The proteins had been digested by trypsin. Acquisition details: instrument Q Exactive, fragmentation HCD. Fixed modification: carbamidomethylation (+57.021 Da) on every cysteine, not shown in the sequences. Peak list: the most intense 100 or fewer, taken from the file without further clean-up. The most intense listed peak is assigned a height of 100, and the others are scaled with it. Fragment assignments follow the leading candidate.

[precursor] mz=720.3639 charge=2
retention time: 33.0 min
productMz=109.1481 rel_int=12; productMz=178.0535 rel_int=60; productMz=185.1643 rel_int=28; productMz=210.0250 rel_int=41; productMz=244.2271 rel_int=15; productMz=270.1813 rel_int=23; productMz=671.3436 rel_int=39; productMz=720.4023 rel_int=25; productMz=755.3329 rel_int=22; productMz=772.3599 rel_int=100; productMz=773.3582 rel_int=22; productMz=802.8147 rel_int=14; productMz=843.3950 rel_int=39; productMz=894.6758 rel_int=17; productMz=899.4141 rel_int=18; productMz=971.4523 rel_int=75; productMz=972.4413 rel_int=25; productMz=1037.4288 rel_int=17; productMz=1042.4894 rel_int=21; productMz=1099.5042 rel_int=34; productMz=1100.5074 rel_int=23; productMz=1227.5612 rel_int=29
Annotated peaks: 772.3599 y7+ | 843.3950 y8+ | 971.4523 y10+ | 1042.4894 y11+ | 1099.5042 y12+ | 1227.5612 y14+ | 270.1813 b3+ | 755.3329 y7-NH3+ | 185.1643 a2+ | 773.3582 y7+ isotope | 1100.5074 y12+ isotope
Peptide call: VLGAGAGAAPGQDAER (confidence 0.90)
Formula: C59H98N20O22
Monoisotopic mass: 1438.7165 Da
Error: -2.2 ppm
Explained intensity: 59%
Neutral mass: 1438.713 Da
Order not shown by the fragments: V1-L2, G7-A8, P10-R16